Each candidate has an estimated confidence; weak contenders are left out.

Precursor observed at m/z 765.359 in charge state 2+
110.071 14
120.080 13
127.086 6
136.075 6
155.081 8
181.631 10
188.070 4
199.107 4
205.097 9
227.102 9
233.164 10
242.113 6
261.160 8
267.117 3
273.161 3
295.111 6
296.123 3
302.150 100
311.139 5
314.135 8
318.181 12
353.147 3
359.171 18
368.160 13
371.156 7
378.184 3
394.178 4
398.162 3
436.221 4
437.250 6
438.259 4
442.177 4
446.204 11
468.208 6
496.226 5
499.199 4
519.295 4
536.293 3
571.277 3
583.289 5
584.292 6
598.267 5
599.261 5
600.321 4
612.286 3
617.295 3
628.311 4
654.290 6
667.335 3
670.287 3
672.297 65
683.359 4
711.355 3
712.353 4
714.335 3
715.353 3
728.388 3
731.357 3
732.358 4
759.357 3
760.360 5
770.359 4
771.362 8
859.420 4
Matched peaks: 205.097 is y1; 302.150 is y2; 359.171 is y3; 446.204 is y4; 672.297 is y6; 771.362 is y7; 261.160 is b2; 318.181 is b3; 628.311 is b5; 759.357 is b6; 654.290 is y6-18; 233.164 is a2; 600.321 is a5; 731.357 is a6; 127.086 is GP-28 internal; 155.081 is GP internal; 199.107 is PE-28 internal; 227.102 is PE internal; 242.113 is SGP internal; 267.117 is YM-28 internal; 295.111 is YM internal; 296.123 is PES-18 internal; 311.139 is FY internal; 314.135 is PES internal; 368.160 is GFY internal; 371.156 is PESG internal; 394.178 is YMV internal; 442.177 is FYM internal; 468.208 is PESGP internal; 499.199 is GFYM internal; 120.080 is imm(F); 136.075 is imm(Y)
Candidate: FLGFYMVPESGPW (high, 99%)
Modifications: none
Intensity explained: 74%
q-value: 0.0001
Neutral mass: 1528.703 Da
Cleavage: one end was not made by the enzyme

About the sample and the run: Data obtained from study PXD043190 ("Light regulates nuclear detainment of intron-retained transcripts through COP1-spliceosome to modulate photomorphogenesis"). Organism: Arabidopsis thaliana. Sample details: genotype: DCS3 overexpression (HA tag); treatment: immunoprecipitation bait DCS3 (HA tag). Cleaved with trypsin. MS/MS on Orbitrap Fusion, fragmentation by HCD.